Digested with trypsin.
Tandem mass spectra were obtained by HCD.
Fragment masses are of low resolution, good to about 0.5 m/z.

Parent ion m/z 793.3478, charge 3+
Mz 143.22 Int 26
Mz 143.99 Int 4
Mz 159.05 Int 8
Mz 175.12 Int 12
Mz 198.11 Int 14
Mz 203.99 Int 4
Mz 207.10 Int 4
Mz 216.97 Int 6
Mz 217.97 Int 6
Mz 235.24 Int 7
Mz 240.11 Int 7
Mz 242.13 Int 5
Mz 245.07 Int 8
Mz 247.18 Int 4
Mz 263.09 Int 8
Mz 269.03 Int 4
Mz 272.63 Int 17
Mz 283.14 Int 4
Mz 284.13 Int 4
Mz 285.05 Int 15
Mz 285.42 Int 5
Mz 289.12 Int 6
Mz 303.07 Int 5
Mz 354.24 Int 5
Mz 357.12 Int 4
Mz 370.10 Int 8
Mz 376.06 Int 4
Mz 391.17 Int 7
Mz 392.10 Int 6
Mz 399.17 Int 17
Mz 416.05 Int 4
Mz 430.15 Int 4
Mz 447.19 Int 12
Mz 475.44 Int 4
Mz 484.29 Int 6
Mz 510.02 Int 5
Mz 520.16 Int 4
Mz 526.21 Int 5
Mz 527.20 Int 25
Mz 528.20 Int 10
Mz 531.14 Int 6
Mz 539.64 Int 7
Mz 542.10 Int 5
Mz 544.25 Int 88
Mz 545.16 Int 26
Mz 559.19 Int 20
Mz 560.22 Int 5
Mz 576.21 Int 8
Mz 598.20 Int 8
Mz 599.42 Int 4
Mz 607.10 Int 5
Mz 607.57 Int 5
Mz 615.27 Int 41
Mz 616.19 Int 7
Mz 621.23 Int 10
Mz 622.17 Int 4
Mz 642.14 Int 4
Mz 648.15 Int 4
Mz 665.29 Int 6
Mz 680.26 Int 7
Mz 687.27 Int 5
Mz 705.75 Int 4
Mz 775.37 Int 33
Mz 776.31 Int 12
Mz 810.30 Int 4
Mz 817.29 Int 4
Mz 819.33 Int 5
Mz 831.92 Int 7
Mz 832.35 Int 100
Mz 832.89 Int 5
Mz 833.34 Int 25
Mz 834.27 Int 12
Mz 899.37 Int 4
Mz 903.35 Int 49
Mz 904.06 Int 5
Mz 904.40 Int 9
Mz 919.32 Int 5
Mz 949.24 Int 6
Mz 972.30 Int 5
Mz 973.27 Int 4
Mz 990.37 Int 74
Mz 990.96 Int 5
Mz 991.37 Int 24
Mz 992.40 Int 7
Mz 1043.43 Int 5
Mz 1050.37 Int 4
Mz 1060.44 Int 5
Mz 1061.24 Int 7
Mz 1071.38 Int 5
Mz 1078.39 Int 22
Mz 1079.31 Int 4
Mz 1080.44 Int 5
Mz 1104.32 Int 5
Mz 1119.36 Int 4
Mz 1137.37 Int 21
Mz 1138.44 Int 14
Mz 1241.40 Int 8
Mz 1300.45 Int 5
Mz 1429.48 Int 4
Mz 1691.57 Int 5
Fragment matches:
m/z 175.12: y1 +R
m/z 303.07: y2 +Q
m/z 447.19: y4 +GS
m/z 544.25: y5 +P
m/z 272.63: y5²⁺
m/z 615.27: y6 +A
m/z 775.37: y7 +C(cam)
m/z 832.35: y8 +G
m/z 903.35: y9 +A
m/z 1137.37: y11 +FS
m/z 1300.45: y12 +Y
m/z 1429.48: y13 +E
m/z 1691.57: y15 +FD
m/z 285.05: b2 +(cam)-IN
m/z 399.17: b3 +N
m/z 559.19: b4 +C(cam)
m/z 687.27: b5 +K
m/z 1078.39: b8 +FDE
m/z 539.64: b8²⁺
m/z 1241.40: b9 +Y
m/z 621.23: b9²⁺
m/z 430.15: y4-NH3
m/z 526.21: y5-H2O
m/z 527.20: y5-NH3
m/z 817.29: b6-NH3
m/z 1060.44: b8-H2O
m/z 990.37: y10 or y17²⁺
m/z 528.20: y5-NH3 M+1
m/z 545.16: y5 M+1
m/z 616.19: y6 M+1
m/z 776.31: y7 M+1
m/z 1079.31: b8 M+1
m/z 1138.44: y11 M+1
Rank 1: (cam)-INNC(cam)KFDEYFSAGC(cam)APGSQR, 90%
PTMs: carbamidomethylation on the N-terminus, carbamidomethylation on C4 and carbamidomethylation on C14 | Formula: C100H148N30O34S2 | Error: +0.0 ppm | Matched intensity: 61% | Bond coverage: 15 of 19 | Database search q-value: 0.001 | Measured neutral mass: 2377.022 Da | Residues whose order the peaks leave open: I1-N2, F6-D7, F10-S11, G17-S18